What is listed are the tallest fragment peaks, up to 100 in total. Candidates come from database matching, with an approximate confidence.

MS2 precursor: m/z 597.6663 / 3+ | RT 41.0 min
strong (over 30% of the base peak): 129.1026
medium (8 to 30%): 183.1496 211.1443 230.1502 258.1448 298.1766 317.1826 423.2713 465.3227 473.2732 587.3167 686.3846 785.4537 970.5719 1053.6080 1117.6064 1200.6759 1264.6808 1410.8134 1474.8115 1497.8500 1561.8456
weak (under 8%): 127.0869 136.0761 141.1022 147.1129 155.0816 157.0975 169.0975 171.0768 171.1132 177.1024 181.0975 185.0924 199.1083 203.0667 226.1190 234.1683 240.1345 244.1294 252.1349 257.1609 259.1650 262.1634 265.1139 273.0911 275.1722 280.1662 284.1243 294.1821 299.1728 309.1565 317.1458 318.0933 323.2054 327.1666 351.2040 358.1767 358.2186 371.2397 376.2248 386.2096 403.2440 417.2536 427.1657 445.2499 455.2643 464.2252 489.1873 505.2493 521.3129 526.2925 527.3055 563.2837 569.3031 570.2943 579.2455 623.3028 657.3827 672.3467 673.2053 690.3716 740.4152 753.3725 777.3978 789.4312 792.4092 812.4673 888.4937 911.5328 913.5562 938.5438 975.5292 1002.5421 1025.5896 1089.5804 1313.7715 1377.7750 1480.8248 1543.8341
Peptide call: TKSPLFM(+15.99)GKVVNPTQK 99%
Elemental formula: C80H135N21O23S; Calculated mass: 1789.9760 Da; Cleavages seen: 12 of 15; Source protein: Alpha-1-antitrypsin (SERPINA1, P01009); Position in protein: 403-418; Species: Homo sapiens; Observed mass: 1789.977 Da; Residues whose order the peaks leave open: T1-K2, P4-L5, P13-T14
Peak annotations:
129.1026  y1-H2O
147.1129  y1
199.1083  b4-NH3²⁺
230.1502  b2
257.1609  y2-H2O
258.1448  y2-NH3
275.1722  y2
280.1662  internal SPL-H2O
298.1766  internal SPL
299.1728  b3-H2O
309.1565  internal PTQ-H2O
317.1826  b3
327.1666  internal PTQ
455.2643  y4-H2O
473.2732  y4
505.2493  internal PLFM(+15.99)
569.3031  y5-H2O
570.2943  y5-NH3
587.3167  y5
686.3846  y6
785.4537  y7
913.5562  y8
970.5719  y9
1053.6080  y10-CH4SO
1117.6064  y10
1200.6759  y11-CH4SO
1264.6808  y11
1410.8134  y13-CH4SO
1474.8115  y13
1497.8500  y14-CH4SO
1543.8341  y14-H2O
1561.8456  y14

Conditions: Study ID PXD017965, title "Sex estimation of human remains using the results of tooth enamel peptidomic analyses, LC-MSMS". Sample organism: Homo sapiens. The study tests whether LC-MS/MS peptidomics of tooth enamel can estimate the sex of human remains by detecting X- and Y-chromosome amelogenin peptides. Teeth from 23 individuals of different archaeological age, preservation state and tooth generation (deciduous and permanent) were acid-etched and analysed. Two teeth were etched three times in succession; the others were etched once. Conditions of this sample: material: tooth enamel (archaeological remains). The peptides under study were measured in the absence of a protease digestion step. Acquired on Q Exactive.